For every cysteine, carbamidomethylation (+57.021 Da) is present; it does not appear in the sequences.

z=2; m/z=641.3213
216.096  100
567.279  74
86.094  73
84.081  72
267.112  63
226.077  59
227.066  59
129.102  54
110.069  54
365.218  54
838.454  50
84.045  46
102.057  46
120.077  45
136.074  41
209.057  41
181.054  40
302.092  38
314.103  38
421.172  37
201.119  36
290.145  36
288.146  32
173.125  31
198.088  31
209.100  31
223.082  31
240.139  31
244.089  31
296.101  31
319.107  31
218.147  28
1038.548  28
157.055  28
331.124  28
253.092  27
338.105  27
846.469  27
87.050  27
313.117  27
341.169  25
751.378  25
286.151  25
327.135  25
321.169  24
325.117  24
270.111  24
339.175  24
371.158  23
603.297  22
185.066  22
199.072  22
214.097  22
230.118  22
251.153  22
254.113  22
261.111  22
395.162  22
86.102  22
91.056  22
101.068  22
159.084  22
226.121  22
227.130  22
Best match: NESLSALSDFAK - 99%
Calculated mass: 1280.6248 Da; Error: +2.5 ppm; Intensity explained: 43%; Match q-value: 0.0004; Neutral mass: 1280.628 Da
Marked peaks: 218.147: y2; 365.218: y3; 567.279: y5; 751.378: y7; 838.454: y8; 1038.548: y10; 244.089: b2; 331.124: b3; 129.102: y1-H2O; 201.119: y2-NH3; 226.077: b2-H2O; 227.066: b2-NH3; 313.117: b3-H2O; 314.103: b3-NH3; 216.096: a2; 421.172: int SDFA; 84.045: Imm-E-H2O; 84.081: Imm-K-NH3; 86.094: Imm-L/I; 102.057: Imm-E

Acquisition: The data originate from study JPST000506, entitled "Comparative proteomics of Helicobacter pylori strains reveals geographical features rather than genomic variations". Experimental condition: organism: Helicobacter pylori. For digestion, trypsin was used.